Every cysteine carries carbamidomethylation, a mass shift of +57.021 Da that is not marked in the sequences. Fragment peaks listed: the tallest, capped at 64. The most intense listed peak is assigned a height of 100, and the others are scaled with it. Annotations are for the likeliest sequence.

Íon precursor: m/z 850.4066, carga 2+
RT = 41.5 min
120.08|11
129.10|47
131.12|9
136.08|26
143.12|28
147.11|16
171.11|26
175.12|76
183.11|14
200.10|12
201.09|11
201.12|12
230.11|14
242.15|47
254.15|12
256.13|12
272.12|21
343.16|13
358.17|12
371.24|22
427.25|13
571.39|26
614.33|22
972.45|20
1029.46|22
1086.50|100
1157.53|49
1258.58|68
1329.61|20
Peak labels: 143.12 = a2 | 171.11 = b2 | 175.12 = y1 | 201.09 = int. AE | 230.11 = int. TAG | 242.15 = b3 | 272.12 = int. AEA | 371.24 = y3 | 614.33 = y5 | 972.45 = y8 | 1157.53 = y11 | 1258.58 = y12 | 1329.61 = y13
Leading candidate: AVAEATAGGGWDNEPVR (confidence 99%)
Chemical formula: C72H110N22O26 | Monoisotopic mass: 1698.7962 Da | Error: +1.5 ppm | Intensity explained: 54% | Bond coverage: 9 of 16 | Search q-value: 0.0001

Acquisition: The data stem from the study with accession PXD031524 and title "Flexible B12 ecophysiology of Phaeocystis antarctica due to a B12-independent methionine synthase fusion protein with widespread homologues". Sample source (organism): Phaeocystis antarctica. Enzyme: trypsin. Mass spectrometer used: Q Exactive.